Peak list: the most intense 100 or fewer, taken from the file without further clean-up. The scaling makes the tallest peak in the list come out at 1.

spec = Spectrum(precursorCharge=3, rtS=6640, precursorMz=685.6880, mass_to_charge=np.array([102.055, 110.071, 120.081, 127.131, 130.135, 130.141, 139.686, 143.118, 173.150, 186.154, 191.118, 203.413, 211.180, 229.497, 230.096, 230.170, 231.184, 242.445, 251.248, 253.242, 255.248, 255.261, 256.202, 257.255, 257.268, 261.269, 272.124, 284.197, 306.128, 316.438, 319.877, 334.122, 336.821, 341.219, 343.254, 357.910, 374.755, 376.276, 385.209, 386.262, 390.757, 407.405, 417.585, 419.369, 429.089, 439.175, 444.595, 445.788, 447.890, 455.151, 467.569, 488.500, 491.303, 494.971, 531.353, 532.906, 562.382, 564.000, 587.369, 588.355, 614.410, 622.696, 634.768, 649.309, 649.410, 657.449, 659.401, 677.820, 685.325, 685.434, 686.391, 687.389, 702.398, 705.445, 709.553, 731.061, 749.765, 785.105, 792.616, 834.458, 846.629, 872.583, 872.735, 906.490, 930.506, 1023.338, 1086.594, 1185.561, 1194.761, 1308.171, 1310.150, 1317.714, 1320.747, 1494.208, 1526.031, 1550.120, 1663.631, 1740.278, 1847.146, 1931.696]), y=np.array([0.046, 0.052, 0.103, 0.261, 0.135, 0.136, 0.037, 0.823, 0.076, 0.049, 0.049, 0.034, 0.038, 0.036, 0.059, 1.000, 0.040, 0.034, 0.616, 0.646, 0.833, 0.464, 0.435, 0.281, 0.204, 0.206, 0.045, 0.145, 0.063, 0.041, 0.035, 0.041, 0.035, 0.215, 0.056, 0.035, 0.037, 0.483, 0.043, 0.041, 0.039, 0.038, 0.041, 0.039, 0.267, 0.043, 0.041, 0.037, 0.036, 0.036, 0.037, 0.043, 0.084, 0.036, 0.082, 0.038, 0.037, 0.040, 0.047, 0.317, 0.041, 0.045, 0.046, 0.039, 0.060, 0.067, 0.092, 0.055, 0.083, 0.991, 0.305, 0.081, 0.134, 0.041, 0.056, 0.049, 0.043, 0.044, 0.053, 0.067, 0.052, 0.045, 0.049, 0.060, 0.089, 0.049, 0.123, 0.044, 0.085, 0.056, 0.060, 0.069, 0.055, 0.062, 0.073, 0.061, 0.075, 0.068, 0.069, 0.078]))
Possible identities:
1. [TMT6plex]-LASGEFAEDPC[Carbamidomethyl]SSVK[TMT6plex], 0.90
PTMs: a TMT 6/10/11-plex tag on the N-terminus, carbamidomethylation on C11 and a TMT 6/10/11-plex tag on K15; Molecular formula: C83[13C]8H145N19[15N]2O30S; Error: +1.2 ppm; Explained intensity: 19%; Bonds covered: 6 of 14; Measured neutral mass: 2054.042 Da; Order not fixed by the main ion series: A2-F6, A7-D9, P10-C11, S13-V14
Peak identities:
- tag ion, 230.170
- y1, 376.276
- tag reporter, 127.131
- tag reporter, 130.141
- tag reporter, 130.135
- F immonium, 120.081
- b6, 834.458
- y4, 649.410
- y6, 906.490
- b1, 343.254
- E immonium, 102.055
- y3, 562.382

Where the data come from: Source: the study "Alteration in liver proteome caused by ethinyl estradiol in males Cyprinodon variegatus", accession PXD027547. In terms of species, the sample is from Cyprinodon variegatus. Sample details: run type: fraction series; material: liver; sex: male; TMT mix: 5 ethinyl estradiol 100 ng/L pools and 5 solvent control (DMSO) pools; time: 7 days exposure. Enzyme: trypsin. The data come from LTQ Orbitrap Elite.